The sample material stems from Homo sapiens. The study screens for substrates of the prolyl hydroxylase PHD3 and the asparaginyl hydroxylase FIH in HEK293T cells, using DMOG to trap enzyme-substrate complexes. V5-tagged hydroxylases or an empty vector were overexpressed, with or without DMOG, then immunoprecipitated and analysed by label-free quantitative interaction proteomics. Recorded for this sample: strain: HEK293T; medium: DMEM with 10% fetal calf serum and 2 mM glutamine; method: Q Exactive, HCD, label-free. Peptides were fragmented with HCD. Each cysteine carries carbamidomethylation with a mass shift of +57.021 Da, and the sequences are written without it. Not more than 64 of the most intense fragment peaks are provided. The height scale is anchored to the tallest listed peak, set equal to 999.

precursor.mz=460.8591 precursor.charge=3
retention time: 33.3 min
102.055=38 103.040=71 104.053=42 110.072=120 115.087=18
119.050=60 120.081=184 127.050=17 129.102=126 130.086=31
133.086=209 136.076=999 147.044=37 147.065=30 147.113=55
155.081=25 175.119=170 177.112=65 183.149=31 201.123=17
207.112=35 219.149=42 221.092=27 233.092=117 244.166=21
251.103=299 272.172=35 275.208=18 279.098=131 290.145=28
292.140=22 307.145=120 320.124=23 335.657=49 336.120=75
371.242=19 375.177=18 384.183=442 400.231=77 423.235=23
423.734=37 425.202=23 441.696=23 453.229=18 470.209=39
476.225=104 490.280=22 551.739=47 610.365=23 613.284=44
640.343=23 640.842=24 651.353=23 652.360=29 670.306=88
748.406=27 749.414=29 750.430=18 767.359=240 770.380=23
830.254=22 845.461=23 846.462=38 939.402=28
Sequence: YDYGDPGHWDR (confidence 0.99)
Modified residues: none
Precursor mass error: +1.7 ppm
Intensity explained: 63%
Cleavages seen: 9 of 10
Source protein: Protein transport protein Sec16A (SEC16A, O15027)
Fragment ions: 175.12 -> y1, 290.15 -> y2, 476.23 -> y3, 613.28 -> y4, 307.15 -> y4++, 670.31 -> y5, 335.66 -> y5++, 767.36 -> y6, 384.18 -> y6++, 441.70 -> y7++, 939.40 -> y8, 470.21 -> y8++, 551.74 -> y9++, 279.10 -> b2, 375.18 -> y6-H2O++, 251.10 -> a2, 155.08 -> int. PG, 221.09 -> int. YG, 292.14 -> int. PGH, 336.12 -> int. DYG, 110.07 -> Imm-H, 136.08 -> Imm-Y